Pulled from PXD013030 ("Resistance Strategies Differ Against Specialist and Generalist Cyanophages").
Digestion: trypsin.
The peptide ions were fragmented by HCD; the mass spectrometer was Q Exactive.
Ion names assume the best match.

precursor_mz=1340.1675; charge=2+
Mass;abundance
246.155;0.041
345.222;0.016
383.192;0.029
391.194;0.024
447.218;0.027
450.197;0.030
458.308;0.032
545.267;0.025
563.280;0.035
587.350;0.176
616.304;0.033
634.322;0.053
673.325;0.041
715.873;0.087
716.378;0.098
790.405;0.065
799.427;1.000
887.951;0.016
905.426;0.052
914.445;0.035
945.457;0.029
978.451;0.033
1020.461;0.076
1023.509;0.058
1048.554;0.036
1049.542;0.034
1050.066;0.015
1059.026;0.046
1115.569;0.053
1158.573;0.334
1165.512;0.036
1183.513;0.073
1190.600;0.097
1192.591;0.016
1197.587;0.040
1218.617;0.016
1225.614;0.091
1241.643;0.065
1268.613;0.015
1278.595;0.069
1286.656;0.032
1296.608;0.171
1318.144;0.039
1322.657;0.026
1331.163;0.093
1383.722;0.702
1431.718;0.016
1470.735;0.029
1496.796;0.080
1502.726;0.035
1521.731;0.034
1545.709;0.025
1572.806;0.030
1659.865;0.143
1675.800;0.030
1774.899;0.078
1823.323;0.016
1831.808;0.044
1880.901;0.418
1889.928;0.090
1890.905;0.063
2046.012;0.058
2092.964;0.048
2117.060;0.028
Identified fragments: 246.155 -> y2, 345.222 -> y3, 458.308 -> y4, 587.350 -> y5, 799.427 -> y7, 914.445 -> y8, 1158.573 -> y10, 1286.656 -> y11, 1383.722 -> y12, 1496.796 -> y13, 1659.865 -> y14, 1774.899 -> y15, 887.951 -> y15^2, 1889.928 -> y16, 945.457 -> y16^2, 2046.012 -> y18, 1023.509 -> y18^2, 2117.060 -> y19, 1059.026 -> y19^2, 1115.569 -> y20^2, 1225.614 -> y22^2, 450.197 -> b4, 563.280 -> b5, 634.322 -> b6, 790.405 -> b8, 905.426 -> b9, 1020.461 -> b10, 1183.513 -> b11, 1296.608 -> b12, 1880.901 -> b17, 2092.964 -> b19, 545.267 -> b5-18, 616.304 -> b6-18, 673.325 -> b7-18, 1165.512 -> b11-18, 1278.595 -> b12-18, 1268.613 -> a12, 1331.163 -> prec-18^2
Interpretation: TQGYLAGVDDYIPKPFDPDELVAR (confidence 0.99)
Molecular formula: C122H183N29O39
Explained intensity: 82%
Bonds covered: 17 of 23
Order not shown by the fragments: T1-Q2, G3-Y4, G7-V8, P15-F16, P18-D19, A23-R24